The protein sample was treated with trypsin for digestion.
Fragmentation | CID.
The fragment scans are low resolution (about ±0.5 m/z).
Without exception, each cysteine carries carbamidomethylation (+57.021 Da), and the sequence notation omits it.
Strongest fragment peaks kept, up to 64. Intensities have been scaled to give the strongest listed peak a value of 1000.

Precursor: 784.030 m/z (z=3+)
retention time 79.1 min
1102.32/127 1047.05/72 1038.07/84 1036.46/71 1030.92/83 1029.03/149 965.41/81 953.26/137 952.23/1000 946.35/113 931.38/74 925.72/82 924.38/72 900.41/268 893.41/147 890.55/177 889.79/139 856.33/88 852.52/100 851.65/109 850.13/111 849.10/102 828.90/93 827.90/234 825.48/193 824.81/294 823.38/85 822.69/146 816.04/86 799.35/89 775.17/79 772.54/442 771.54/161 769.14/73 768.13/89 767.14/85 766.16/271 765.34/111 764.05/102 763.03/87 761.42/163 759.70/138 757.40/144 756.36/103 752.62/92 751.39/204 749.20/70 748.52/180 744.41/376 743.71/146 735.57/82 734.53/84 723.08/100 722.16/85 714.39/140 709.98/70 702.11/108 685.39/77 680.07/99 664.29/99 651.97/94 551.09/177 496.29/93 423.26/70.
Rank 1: GAEGSSNVFSMFDQTQIQEFK
Conf.: strong
Mods: none
Bond coverage: 9 of 20
Observed mass: 2349.068 Da
Termini: one end was not made by the enzyme
Peak labels:
1102.32/127[unknown] 1047.05/72[y18++] 1038.07/84[unknown] 1036.46/71[unknown] 1030.92/83[unknown] 1029.03/149[b19++] 965.41/81[unknown] 953.26/137[unknown] 952.23/1000[unknown] 946.35/113[unknown] 931.38/74[y15++] 925.72/82[unknown] 924.38/72[unknown] 900.41/268[b17++] 893.41/147[y7] 890.55/177[unknown] 889.79/139[unknown] 856.33/88[unknown] 852.52/100[unknown] 851.65/109[unknown] 850.13/111[unknown] 849.10/102[unknown] 828.90/93[unknown] 827.90/234[unknown] 825.48/193[unknown] 824.81/294[y13++] 823.38/85[unknown] 822.69/146[unknown] 816.04/86[unknown] 799.35/89[unknown] 775.17/79[unknown] 772.54/442[unknown] 771.54/161[unknown] 769.14/73[unknown] 768.13/89[unknown] 767.14/85[unknown] 766.16/271[unknown] 765.34/111[unknown] 764.05/102[unknown] 763.03/87[unknown] 761.42/163[unknown] 759.70/138[unknown] 757.40/144[unknown] 756.36/103[unknown] 752.62/92[unknown] 751.39/204[y12++] 749.20/70[unknown] 748.52/180[unknown] 744.41/376[unknown] 743.71/146[unknown] 735.57/82[unknown] 734.53/84[unknown] 723.08/100[unknown] 722.16/85[unknown] 714.39/140[unknown] 709.98/70[unknown] 702.11/108[unknown] 685.39/77[b8-NH3] 680.07/99[unknown] 664.29/99[y5] 651.97/94[unknown] 551.09/177[y4] 496.29/93[unknown] 423.26/70[y3].